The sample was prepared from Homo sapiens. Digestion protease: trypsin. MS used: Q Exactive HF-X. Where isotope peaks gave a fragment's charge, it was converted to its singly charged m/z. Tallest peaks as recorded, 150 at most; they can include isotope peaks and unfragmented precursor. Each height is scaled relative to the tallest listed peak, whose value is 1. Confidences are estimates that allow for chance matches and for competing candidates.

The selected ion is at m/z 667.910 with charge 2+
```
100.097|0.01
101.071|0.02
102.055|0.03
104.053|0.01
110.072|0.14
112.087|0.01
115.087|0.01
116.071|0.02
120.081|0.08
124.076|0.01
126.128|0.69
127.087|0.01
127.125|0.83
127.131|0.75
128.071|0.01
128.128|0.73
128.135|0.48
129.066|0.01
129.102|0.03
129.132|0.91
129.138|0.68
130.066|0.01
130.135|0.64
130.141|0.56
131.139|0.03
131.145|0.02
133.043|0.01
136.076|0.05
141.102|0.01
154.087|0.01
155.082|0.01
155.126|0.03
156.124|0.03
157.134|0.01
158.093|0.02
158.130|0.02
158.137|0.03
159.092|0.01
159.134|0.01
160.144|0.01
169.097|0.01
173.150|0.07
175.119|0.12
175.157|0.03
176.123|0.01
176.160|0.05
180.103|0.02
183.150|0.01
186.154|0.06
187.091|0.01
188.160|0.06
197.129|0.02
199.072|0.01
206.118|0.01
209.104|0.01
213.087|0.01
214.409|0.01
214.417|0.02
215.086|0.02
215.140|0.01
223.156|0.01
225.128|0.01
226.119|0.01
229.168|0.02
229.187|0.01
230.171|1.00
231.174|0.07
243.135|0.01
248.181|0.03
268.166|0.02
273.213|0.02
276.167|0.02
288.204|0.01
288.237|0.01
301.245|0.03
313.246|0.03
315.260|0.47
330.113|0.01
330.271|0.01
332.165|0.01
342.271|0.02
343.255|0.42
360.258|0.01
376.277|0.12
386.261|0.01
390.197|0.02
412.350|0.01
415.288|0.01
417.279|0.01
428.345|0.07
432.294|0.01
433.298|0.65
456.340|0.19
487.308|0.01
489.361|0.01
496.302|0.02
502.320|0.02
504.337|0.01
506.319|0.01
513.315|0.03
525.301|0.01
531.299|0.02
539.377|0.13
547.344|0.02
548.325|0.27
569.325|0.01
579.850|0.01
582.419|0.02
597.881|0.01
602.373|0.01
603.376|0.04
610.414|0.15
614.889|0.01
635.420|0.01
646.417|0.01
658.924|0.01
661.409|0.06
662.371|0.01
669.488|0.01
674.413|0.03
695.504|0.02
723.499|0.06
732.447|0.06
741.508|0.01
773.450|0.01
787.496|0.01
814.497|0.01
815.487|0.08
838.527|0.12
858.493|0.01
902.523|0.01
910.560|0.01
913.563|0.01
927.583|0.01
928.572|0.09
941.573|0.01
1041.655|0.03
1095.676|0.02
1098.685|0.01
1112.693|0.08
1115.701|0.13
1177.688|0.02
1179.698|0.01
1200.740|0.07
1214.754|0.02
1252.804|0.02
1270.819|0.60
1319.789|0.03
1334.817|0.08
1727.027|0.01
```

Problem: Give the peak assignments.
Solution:
* 376.28 = y1+ +K[TMT6plex]
* 433.30 = y2+ +G
* 548.33 = y3+ +N[Deamidated]
* 661.41 = y4+ +I
* 732.45 = y5+ +A
* 343.26 = b1+ +[TMT6plex]-I
* 456.34 = b2+ +L
* 603.38 = b3+ +M[Oxidation]
* 674.41 = b4+ +A
* 787.50 = b5+ +I
* 902.52 = b6+ +N[Deamidated]
* 415.29 = y2-H2O+
* 531.30 = y3-NH3+
* 815.49 = y6-CH4SO+
* 928.57 = y7-CH4SO+
* 539.38 = b3-CH4SO+
* 610.41 = b4-CH4SO+
* 723.50 = b5-CH4SO+
* 838.53 = b6-CH4SO+
* 315.26 = a1+
* 428.35 = a2+
* 646.42 = a4+
* 1334.82 = prec+
* 332.17 = int(LM[Oxidation]A)
* 104.05 = immonium M
* 230.17 = tag ion
* 126.13 = reporter ion
* 127.13 = reporter ion
* 127.13 = reporter ion
* 128.13 = reporter ion
* 128.14 = reporter ion
* 129.13 = reporter ion
* 129.14 = reporter ion
* 130.14 = reporter ion
* 130.14 = reporter ion
* 131.14 = reporter ion
* 131.15 = reporter ion
* 231.17 = tag ion isotope

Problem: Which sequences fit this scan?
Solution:
#1 [TMT6plex]-ILM[Oxidation]AIN[Deamidated]GK[TMT6plex] - 99%

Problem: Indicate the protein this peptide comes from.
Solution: Membrane-associated progesterone receptor component 1 (PGRMC1, O00264), residues 89 to 96.

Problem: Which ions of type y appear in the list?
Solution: y1, y2, y3, y4 and y5.

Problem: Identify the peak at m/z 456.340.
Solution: The peak at m/z 456.340 comes from b2+, that is, the first 2 residues (IL), charge 1+.

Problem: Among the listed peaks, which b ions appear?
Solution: b1, b2, b3, b4, b5 and b6.